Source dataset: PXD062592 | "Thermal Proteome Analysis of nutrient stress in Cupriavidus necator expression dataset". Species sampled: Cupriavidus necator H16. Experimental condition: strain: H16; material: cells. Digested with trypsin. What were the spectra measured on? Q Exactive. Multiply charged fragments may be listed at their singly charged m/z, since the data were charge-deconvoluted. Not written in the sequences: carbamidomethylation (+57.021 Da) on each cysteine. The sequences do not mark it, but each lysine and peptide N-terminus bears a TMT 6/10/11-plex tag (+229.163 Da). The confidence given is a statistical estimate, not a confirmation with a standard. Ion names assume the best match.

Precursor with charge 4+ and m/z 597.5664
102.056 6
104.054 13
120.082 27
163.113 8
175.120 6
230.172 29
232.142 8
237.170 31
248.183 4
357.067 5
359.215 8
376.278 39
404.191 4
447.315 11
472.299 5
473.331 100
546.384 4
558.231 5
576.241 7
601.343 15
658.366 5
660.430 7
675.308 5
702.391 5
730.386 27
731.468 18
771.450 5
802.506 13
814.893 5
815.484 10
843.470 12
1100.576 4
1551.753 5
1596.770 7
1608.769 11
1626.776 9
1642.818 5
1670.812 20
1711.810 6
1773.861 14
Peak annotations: imm E 102.056; imm M 104.054; imm F 120.082; intact tag 230.172; y(2)++ 237.170; b(1) 359.215; y(1) 376.278; b(2) 472.299; y(2) 473.331; b(3) 601.343; a(4) 702.391; b(4) 730.386; b(5) 843.470; a(14) 1642.818; b(14) 1670.812
ID: EIEELFADGTISGGMLPK and a sodium ion in place of a proton (+21.982 Da), position not fixed by the fragments, 0.40